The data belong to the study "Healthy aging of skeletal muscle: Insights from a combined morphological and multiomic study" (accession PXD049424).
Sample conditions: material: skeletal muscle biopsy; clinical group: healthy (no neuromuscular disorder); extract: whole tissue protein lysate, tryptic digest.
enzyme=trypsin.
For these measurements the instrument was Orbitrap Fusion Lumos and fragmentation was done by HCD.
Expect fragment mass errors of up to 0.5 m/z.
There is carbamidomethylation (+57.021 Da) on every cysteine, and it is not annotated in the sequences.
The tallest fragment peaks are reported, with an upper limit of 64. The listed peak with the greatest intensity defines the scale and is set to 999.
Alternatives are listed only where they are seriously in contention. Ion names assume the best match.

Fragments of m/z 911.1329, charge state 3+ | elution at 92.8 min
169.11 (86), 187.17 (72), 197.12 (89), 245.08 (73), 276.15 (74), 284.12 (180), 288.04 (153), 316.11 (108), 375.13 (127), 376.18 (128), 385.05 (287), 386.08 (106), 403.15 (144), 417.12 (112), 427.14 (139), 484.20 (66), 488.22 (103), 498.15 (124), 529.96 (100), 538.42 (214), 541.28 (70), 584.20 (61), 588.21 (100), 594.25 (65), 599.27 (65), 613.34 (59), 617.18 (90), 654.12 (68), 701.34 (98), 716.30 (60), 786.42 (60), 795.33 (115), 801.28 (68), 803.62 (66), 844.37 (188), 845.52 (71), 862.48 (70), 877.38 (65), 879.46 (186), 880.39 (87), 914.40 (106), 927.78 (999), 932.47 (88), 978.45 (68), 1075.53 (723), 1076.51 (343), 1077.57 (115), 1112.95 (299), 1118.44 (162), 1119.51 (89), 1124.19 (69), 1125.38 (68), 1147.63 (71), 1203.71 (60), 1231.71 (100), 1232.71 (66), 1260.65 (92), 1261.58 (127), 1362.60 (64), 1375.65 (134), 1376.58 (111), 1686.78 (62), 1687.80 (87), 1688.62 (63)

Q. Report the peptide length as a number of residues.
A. It contains 25 residues.

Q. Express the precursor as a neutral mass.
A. (m/z − 1.00728) × 3 = 2730.377 Da.

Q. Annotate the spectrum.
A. 276.15 -> y2 | 245.08 -> y4^2 | 879.46 -> y7 | 978.45 -> y8 | 1075.53 -> y9 | 538.42 -> y9^2 | 1203.71 -> y11 | 1260.65 -> y12 | 1375.65 -> y13 | 795.33 -> y15^2 | 1686.78 -> y16 | 844.37 -> y16^2 | 403.15 -> b4 | 617.18 -> b6 | 932.47 -> b8 | 877.38 -> b17^2 | 862.48 -> y7-NH3 | 284.12 -> b3-H2O | 385.05 -> b4-H2O | 498.15 -> b5-H2O | 599.27 -> b6-H2O | 914.40 -> b8-H2O | 375.13 -> y3 or a4 | 488.22 -> y4 or a5 | 386.08 -> b4-H2O isotope | 880.39 -> y7 isotope | 1076.51 -> y9 isotope | 1376.58 -> y13 isotope

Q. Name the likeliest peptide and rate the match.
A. DSVTITWEIPTIDGGAPVNNYIVEK [99%]

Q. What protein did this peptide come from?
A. Titin (TTN, Q8WZ42), residues 30479 to 30503.

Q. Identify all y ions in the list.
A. y2, y4, y7, y8, y9, y11, y12, y13, y15 and y16.

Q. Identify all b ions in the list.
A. b4, b6, b8 and b17.